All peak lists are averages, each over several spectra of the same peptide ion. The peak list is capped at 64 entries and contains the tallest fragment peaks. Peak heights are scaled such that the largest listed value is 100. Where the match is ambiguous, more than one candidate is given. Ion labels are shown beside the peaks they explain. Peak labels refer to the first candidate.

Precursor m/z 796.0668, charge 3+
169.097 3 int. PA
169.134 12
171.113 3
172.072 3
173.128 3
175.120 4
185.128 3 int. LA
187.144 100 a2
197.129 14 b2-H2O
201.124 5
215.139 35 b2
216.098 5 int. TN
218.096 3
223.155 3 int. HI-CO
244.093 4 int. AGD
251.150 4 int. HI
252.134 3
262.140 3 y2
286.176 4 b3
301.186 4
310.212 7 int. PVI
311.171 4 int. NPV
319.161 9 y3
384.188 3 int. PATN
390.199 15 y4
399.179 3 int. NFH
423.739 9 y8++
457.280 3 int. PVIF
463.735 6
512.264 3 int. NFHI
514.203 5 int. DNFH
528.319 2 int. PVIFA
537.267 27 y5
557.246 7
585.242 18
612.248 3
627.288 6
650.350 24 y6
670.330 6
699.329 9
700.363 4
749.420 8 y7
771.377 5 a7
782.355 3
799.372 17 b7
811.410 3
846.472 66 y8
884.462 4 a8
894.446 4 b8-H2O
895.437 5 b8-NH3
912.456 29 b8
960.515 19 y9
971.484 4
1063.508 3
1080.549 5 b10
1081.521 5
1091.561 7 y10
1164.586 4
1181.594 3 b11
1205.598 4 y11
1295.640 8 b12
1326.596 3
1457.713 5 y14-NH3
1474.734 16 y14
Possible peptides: {"TLADNFHIPATNMNPVIFAGDK": "99%"}
Modified residues: none | Formula: C107H164N28O32S | Protein: Class B acid phosphatase (aphA, P0AE22) | Species: Escherichia coli

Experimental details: Sample from Escherichia coli. Fragmentation used: HCD.